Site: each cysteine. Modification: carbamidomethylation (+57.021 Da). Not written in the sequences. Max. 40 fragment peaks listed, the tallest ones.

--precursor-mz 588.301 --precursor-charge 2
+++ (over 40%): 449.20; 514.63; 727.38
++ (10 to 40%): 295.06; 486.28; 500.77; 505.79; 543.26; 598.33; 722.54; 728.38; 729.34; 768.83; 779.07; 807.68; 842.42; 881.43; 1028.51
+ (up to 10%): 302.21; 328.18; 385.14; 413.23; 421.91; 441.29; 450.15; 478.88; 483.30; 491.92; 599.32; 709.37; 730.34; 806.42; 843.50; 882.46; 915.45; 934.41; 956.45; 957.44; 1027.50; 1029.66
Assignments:
295.06,y2
441.29,b9 2+
449.20,y4
450.15,y4 M+1
483.30,b5
514.63,b10 2+
598.33,b6
599.32,b6 M+1
709.37,b7-H2O
727.38,b7
728.38,b7 M+1
881.43,b9
882.46,b9 M+1
934.41,y8
1028.51,b10
1029.66,b10 M+1
Sequence: AGIKIDEPGFE, 99%
Mods: none; Elemental formula: C53H82N12O18; Matched intensity: 60%; Backbone bonds with an ion: 6 of 10; Taxon: Schizosaccharomyces pombe; Order not fixed by the main ion series: A1-I3, K4-I5, P8-G9

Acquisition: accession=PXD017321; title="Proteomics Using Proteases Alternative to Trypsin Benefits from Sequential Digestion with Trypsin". The sample derives from Schizosaccharomyces pombe OY26. The sample: strain: oy26; material: whole cell lysate; extract: in-gel digest with GluC. Cleavage enzyme: Glu-C. Instrument: LTQ Orbitrap Elite; fragmentation: CID. Fragment tolerance: 0.5 m/z.